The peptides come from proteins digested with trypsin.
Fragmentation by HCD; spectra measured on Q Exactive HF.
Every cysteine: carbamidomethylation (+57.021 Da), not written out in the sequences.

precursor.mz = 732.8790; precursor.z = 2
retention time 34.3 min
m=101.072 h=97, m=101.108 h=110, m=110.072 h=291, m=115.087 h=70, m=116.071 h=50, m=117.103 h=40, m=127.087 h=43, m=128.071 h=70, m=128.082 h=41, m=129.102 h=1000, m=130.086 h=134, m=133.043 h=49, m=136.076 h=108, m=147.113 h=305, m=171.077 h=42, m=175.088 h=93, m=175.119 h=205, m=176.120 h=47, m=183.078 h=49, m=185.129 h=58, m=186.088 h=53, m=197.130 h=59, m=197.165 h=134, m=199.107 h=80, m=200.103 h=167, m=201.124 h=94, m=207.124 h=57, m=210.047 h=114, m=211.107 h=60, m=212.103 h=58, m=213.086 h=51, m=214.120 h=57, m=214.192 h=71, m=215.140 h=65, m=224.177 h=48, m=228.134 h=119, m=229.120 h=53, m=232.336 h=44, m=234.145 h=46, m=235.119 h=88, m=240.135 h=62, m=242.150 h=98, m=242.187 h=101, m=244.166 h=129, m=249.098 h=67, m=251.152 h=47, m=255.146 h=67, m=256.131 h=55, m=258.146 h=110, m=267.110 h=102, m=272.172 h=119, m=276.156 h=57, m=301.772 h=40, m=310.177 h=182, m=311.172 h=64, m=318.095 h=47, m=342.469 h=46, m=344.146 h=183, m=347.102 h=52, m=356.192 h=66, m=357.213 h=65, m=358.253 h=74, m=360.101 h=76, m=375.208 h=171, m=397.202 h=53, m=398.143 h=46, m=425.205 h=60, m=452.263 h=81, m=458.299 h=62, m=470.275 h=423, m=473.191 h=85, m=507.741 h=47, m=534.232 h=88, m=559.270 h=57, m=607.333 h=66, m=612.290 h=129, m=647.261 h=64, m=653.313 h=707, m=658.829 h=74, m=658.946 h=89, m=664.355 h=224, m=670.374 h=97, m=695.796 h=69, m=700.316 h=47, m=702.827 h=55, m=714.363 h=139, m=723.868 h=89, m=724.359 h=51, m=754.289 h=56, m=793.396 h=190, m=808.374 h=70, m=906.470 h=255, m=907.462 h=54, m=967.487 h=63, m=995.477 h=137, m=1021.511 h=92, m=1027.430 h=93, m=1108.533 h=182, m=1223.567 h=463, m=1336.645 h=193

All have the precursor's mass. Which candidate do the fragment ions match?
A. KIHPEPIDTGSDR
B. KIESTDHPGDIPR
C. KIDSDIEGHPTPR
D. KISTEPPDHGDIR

Choose C, KIDSDIEGHPTPR. The counts of b and y ions that match are 5 for A, 6 for B, 17 for C and 5 for D.

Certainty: 0.99
Fragment annotation: 101.108 a1; 110.072 immonium H; 175.119 y1; 214.192 a2; 224.177 b2-H2O; 242.187 b2; 255.146 y2-NH3; 272.172 y2; 318.095 DSD internal; 356.192 y3-NH3; 357.213 b3; 397.202 y7^2; 452.263 y4-H2O; 470.275 y4; 559.270 b5; 607.333 y5; 612.290 y11^2; 664.355 y6; 723.868 p-H2O^2; 724.359 p-NH3^2; 793.396 y7; 906.470 y8; 967.487 a9; 995.477 b9; 1021.511 y9; 1108.533 y10; 1223.567 y11; 1336.645 y12